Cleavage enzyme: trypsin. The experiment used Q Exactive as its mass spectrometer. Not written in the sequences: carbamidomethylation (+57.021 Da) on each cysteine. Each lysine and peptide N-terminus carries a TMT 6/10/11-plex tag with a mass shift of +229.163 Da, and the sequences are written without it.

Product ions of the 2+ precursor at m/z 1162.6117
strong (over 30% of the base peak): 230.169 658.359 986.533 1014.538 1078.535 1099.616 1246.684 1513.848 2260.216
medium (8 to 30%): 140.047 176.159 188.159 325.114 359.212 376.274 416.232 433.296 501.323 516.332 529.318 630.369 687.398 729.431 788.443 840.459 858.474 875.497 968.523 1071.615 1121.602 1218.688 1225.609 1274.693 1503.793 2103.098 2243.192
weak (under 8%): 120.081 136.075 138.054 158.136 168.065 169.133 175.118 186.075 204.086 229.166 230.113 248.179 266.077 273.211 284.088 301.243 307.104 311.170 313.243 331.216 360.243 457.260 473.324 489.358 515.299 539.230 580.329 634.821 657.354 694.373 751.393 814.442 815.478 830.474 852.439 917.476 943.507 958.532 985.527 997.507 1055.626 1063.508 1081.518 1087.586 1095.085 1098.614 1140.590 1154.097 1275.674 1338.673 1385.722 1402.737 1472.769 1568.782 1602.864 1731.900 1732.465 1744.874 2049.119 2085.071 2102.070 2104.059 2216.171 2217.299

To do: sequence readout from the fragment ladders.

The 2+ precursor at m/z 1162.6117 corresponds to a neutral mass of 2323.209 Da.

Reading the y ions from the C-terminus, with water plus a proton (19.018) as the start:
y1 376.274: +357.256 = K(+229.16)
y2 433.296: +57.022 = G
y3 580.329: +147.033 = M(+15.99)
y4 694.373: +114.044 = N
y5 751.393: +57.020 = G
y6 852.439: +101.046 = T
y8 1078.535: +226.096 = a mass that would fit E + P
y9 1225.609: +147.074 = F
From the final y ion to the full peptide (MH+): 1098.61 = a gap that this step does not resolve

In the b series, reading runs from the N-terminus and begins at a proton (1.007):
b1 359.212: +358.205 = E with the terminal +229.16
b2 416.232: +57.020 = G
b3 529.318: +113.086 = L/I
b4 658.359: +129.041 = E
b6 858.474: +200.115 = a mass that would fit L/I + S, or T + V
b7 986.533: +128.059 = Q
b8 1099.616: +113.083 = L/I
b9 1246.684: +147.068 = F
b11 1472.769: +226.085 = a mass that would fit E + P
b 1744.874: +272.105 = a gap that this step does not resolve
Whole peptide (MH+, less water) minus the last b ion: 561.33 = a gap that this step does not resolve

So far the sequence reads EGLE[200.115]QLF[226.085]TGNM[Oxidation]GK, with masses in place of the unread parts. L is written for L/I.

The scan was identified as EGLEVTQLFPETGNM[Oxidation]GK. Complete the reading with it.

200.115 Da is VT, whose residues add up to 200.116.
226.085 Da is PE, whose residues add up to 226.095.
Whole peptide: calculated 2323.214 Da, measured 2323.209.

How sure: 99%
Marked peaks:
120.081 → Imm-F
230.113 → TQ internal
230.169 → tag ion
331.216 → a1
359.212 → b1
376.274 → y1
416.232 → b2
433.296 → y2
501.323 → a3
516.332 → y3-CH4SO
529.318 → b3
580.329 → y3
658.359 → b4
687.398 → y5-CH4SO
694.373 → y4
751.393 → y5
788.443 → y6-CH4SO
830.474 → a6
840.459 → b6-H2O
852.439 → y6
858.474 → b6
958.532 → a7
968.523 → b7-H2O
986.533 → b7
1014.538 → y8-CH4SO
1071.615 → a8
1078.535 → y8
1099.616 → b8
1154.097 → parent-NH3++
1218.688 → a9
1225.609 → y9
1246.684 → b9
1274.693 → y10-CH4SO
1472.769 → b11
1503.793 → y12-CH4SO
1602.864 → y13-CH4SO
1731.900 → y14-CH4SO
1744.874 → b14